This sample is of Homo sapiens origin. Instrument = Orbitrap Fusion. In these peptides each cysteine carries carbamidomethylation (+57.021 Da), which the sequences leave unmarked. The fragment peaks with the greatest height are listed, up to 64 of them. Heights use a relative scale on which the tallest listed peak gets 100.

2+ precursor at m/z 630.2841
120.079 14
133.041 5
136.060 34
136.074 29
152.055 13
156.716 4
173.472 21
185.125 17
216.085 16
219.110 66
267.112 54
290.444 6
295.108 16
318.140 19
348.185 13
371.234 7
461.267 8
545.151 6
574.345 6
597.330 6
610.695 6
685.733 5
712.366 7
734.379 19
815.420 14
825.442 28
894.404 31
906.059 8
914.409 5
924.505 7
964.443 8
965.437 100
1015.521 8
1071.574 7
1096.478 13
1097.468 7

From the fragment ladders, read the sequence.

From precursor m/z 630.2841 and charge 2+, the neutral mass comes to 1258.554 Da.

For the y series, read from the C-terminus and start from water plus a proton (19.018):
y1 185.125: +166.107 = R(+10.01)
y2 348.185: +163.060 = Y
y3 461.267: +113.082 = L/I
y4 574.345: +113.078 = L/I
y5 734.379: +160.034 = C(+57.02)
y6 894.404: +160.025 = C(+57.02)
y7 965.437: +71.033 = A
y8 1096.478: +131.041 = M
Intact peptide (MH+) less the final y ion: 163.08 = Y

So the match is YMACCLLYR[Label:13C(6)15N(4)], and its mass works out to 1258.554 Da. Caveat: nothing in these steps tells L from I.

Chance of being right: 99%
Interpreted peaks:
185.13 y1
348.19 y2
461.27 y3
574.35 y4
734.38 y5
894.40 y6
965.44 y7
1096.48 y8
295.11 b2
267.11 a2
133.04 imm C(cam)
136.07 imm Y
1097.47 y8 iso1